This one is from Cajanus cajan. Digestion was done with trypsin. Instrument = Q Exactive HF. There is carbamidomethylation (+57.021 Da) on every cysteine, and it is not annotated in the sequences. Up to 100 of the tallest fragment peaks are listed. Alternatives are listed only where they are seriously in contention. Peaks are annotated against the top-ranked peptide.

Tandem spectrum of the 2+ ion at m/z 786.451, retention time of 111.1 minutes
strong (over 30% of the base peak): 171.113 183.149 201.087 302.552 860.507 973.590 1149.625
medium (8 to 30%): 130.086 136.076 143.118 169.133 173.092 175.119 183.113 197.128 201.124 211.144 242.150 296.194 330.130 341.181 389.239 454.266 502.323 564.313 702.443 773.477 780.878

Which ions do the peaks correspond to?
389.239 [y3], 502.323 [y4], 702.443 [y6], 773.477 [y7], 860.507 [y8], 973.590 [y9], 171.113 [b2], 242.150 [b3], 130.086 [y1-NH3], 143.118 [a2], 173.092 [internal AE-CO], 183.113 [internal LS-H2O], 201.087 [internal AE], 201.124 [internal LS], 330.130 [internal AEE]

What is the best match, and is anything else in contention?
VAAEEVLSALSIIEK
P(correct): 99%
Next best: none

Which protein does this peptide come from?
Microbial collagenase (KK1_015954, A0A151T351), residues 101 to 115.

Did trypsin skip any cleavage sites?
None.

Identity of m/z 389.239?
The ion observed at m/z 389.239 is y3. It represents the last 3 residues (IEK), charge 1+.

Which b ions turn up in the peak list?
b2 and b3.